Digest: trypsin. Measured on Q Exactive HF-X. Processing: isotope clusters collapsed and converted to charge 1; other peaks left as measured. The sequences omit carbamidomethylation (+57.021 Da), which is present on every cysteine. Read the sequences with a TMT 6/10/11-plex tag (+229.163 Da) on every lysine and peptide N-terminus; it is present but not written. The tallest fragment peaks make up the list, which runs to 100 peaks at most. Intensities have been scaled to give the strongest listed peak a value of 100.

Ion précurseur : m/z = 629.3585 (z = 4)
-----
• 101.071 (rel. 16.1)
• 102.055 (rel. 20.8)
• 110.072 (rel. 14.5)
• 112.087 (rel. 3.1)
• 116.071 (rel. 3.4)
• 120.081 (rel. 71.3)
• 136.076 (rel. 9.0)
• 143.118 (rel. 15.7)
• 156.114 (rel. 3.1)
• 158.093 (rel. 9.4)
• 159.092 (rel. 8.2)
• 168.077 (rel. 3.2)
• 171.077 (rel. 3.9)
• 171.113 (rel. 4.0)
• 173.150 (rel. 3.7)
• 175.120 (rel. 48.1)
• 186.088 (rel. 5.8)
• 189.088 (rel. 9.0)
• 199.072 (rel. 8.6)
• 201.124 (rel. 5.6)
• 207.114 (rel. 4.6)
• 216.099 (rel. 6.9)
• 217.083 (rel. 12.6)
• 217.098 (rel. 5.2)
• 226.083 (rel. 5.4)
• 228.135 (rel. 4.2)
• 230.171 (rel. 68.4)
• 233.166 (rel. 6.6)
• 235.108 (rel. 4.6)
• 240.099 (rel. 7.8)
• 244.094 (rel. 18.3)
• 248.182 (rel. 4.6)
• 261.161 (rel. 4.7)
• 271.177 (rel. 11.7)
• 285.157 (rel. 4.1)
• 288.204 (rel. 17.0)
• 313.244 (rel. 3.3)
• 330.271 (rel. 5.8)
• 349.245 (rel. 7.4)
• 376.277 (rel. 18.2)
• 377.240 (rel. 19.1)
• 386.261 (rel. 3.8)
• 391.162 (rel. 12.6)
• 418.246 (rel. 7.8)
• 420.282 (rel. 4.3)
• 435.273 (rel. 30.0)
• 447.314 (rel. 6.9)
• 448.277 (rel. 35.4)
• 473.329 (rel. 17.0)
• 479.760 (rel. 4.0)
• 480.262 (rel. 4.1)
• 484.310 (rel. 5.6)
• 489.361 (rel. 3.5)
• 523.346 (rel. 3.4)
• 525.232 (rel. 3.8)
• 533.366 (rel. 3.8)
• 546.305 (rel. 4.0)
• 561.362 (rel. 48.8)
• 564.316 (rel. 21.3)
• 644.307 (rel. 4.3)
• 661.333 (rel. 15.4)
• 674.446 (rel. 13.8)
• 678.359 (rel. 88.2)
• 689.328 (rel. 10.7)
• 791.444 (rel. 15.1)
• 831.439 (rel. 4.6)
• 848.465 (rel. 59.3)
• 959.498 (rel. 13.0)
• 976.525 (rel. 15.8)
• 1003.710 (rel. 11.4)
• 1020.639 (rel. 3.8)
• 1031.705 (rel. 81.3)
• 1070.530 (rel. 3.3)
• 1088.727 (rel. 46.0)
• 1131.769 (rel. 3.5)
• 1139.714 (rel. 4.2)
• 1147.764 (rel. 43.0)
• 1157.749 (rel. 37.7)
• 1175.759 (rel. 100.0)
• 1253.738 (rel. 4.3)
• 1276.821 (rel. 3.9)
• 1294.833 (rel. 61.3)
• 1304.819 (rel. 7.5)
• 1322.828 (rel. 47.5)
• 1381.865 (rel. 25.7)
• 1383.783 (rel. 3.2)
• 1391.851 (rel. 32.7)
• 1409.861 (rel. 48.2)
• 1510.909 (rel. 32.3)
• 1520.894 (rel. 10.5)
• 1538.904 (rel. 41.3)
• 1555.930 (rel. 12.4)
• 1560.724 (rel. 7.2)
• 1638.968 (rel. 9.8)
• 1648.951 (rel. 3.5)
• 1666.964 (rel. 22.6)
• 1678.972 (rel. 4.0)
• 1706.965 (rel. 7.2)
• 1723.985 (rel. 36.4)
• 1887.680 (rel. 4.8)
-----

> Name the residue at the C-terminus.
Arginine [R].

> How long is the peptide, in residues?
18 residues in total.

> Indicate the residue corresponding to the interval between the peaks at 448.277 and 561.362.
Peak-to-peak difference 113.085; matches leucine or isoleucine (L/I), residue mass 113.084.

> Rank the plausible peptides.
FALLKGSFSEQGINEFLR
Confidence: 0.99

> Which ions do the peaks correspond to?
101.071 (Imm-Q), 102.055 (Imm-E), 112.087 (Imm-R-NH3), 120.081 (Imm-F), 143.118 (internal-GI-CO), 158.093 (y(1)-NH3), 171.113 (internal-GI), 175.120 (y(1)), 186.088 (internal-QG), 189.088 (internal-SE-CO), 199.072 (internal-SE-H2O), 207.114 (internal-SF-CO), 216.099 (internal-NE-CO), 217.083 (internal-SE), 217.098 (internal-SF-H2O), 226.083 (internal-NE-H2O), 228.135 (internal-IN), 230.171 (cleaved tag), 233.166 (internal-FL-CO), 235.108 (internal-SF), 244.094 (internal-NE), 261.161 (internal-FL), 271.177 (y(2)-NH3), 285.157 (internal-GIN), 288.204 (y(2)), 349.245 (a(1)), 377.240 (b(1)), 391.162 (internal-NEF), 418.246 (y(3)-NH3), 420.282 (a(2)), 435.273 (y(3)), 448.277 (b(2)), 479.760 (y(8)-H2O++), 480.262 (y(8)-H2O++ iso1), 533.366 (a(3)), 546.305 (y(4)-H2O), 561.362 (b(3)), 564.316 (y(4)), 661.333 (y(5)-NH3), 674.446 (b(4)), 678.359 (y(5)), 791.444 (y(6)), 831.439 (y(7)-NH3), 848.465 (y(7)), 959.498 (y(8)-NH3), 976.525 (y(8)), 1003.710 (a(5)), 1031.705 (b(5)), 1088.727 (b(6)), 1147.764 (a(7)), 1157.749 (b(7)-H2O), 1175.759 (b(7)), 1294.833 (a(8)), 1304.819 (b(8)-H2O), 1322.828 (b(8)), 1381.865 (a(9)), 1391.851 (b(9)-H2O), 1409.861 (b(9)), 1510.909 (a(10)), 1520.894 (b(10)-H2O), 1538.904 (b(10)), 1638.968 (a(11)), 1648.951 (b(11)-H2O), 1666.964 (b(11)), 1706.965 (b(12)-NH3), 1723.985 (b(12))